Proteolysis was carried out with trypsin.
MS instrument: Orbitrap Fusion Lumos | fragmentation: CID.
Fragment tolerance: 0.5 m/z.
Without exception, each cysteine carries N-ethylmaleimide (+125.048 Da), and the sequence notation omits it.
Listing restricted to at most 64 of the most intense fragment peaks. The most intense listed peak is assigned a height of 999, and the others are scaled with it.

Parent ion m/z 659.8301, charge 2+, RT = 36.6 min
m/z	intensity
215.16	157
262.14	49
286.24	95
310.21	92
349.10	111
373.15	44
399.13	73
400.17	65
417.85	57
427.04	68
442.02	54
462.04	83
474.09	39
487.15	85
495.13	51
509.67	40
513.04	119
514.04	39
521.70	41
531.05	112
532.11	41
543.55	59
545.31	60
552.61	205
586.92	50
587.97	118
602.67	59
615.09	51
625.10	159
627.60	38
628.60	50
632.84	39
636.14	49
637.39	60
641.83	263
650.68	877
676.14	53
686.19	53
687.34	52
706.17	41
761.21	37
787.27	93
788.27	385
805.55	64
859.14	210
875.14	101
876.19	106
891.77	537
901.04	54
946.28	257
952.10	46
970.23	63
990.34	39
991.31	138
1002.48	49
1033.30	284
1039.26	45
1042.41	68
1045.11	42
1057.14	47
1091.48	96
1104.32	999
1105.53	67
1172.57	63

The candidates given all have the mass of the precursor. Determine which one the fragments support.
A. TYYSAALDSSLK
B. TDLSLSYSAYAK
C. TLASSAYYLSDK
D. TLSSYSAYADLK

Select C (TLASSAYYLSDK). Matched ions (b and y): 2 for A, 2 for B, 18 for C and 5 for D.

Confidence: almost certain
Peaks accounted for: 215.16 b2 | 262.14 y2 | 286.24 b3 | 349.10 y3 | 373.15 b4 | 442.02 b5-H2O | 462.04 y4 | 513.04 b6-H2O | 514.04 b6-H2O 13C | 531.05 b6 | 532.11 b6 13C | 552.61 y10++ | 625.10 y5 | 650.68 precursor-H2O++ | 676.14 b7-H2O | 788.27 y6 | 859.14 y7 | 946.28 y8 | 970.23 b9 | 1033.30 y9 | 1039.26 b10-H2O | 1104.32 y10 | 1172.57 b11